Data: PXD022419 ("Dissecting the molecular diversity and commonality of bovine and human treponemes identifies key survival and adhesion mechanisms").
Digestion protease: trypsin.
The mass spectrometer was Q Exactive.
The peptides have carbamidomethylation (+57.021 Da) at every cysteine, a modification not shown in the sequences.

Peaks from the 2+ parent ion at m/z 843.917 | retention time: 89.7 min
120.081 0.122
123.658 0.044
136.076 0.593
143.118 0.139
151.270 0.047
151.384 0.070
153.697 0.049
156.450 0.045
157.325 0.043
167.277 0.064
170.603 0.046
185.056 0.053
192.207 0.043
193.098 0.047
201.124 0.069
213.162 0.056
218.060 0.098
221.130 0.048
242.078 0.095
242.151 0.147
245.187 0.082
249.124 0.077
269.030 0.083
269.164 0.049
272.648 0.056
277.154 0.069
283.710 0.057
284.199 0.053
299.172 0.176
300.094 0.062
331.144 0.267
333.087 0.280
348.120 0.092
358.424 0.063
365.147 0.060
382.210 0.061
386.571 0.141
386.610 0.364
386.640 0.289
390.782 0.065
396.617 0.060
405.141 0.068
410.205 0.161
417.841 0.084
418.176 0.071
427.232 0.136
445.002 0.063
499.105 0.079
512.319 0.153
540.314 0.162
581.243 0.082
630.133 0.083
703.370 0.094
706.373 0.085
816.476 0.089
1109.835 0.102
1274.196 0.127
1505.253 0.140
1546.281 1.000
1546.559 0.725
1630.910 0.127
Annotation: y2+ +LL = 245.187; b3+ +AGI = 242.151; b5+ +QG = 427.232; b6+ +I = 540.314; y3-H2O+ = 284.199; b5-NH3+ = 410.205; a6+ = 512.319; imm(Y) = 136.076
Proposed sequence: AGIQGILYMYDCGLL (strong)
Modified residues: only the fixed ones | Monoisotopic mass: 1685.8157 Da | Matched intensity: 18% | Cleavages seen: 4 of 14 | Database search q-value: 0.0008 | Precursor neutral mass: 1685.819 Da